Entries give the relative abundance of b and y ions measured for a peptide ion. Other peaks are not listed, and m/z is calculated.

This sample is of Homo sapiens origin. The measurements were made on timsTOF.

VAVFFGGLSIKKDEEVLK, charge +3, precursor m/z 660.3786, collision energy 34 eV
359.265 75% <y3>
617.350 33% <y5>
708.409 56% <y13++>
732.377 40% <y6>
781.943 87% <y14++>
855.477 56% <y15++>
860.469 78% <b16++>
860.472 17% <y7>
905.011 100% <y16++>
940.530 69% <y17++>
988.567 29% <y8>
1415.810 18% <y13>

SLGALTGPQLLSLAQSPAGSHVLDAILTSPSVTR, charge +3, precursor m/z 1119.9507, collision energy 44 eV
329.182 100% <b4>
442.266 87% <b5>
543.314 42% <b6>
559.320 30% <y5>
600.335 41% <b7>
646.352 29% <y6>
798.441 81% <y15++>
825.446 44% <b9>
860.484 83% <y8>
910.997 84% <y18++>
938.531 26% <b10>
1044.605 39% <y10>
1054.061 18% <y21++>
1154.119 35% <y23++>
1267.203 6% <y25++>
1379.759 58% <y27++>

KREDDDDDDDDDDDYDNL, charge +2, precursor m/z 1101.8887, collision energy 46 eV
529.273 69% <b4>
639.262 87% <y5>
759.327 70% <b6>
874.354 84% <b7>
984.343 100% <y8>
989.381 10% <b8>
1099.370 70% <y9>

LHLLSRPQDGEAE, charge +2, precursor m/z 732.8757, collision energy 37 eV
251.150 96% <b2>
364.234 60% <b3>
477.318 41% <b4>
720.452 53% <b6>
745.300 38% <y7>
945.563 29% <b8>
988.433 100% <y9>
1101.517 9% <y10>
1214.601 41% <y11>

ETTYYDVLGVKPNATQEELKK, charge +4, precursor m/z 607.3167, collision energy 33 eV
495.209 58% <b4>
517.334 8% <y4>
579.312 35% <y10++>
643.359 100% <y11++>
646.377 39% <y5>
721.404 96% <y13++>
773.299 26% <b6>
774.436 88% <y6>
777.946 57% <y14++>
827.480 56% <y15++>
875.483 52% <y7>
884.994 62% <y16++>
946.520 38% <y8>
1060.563 30% <y9>
1157.616 7% <y10>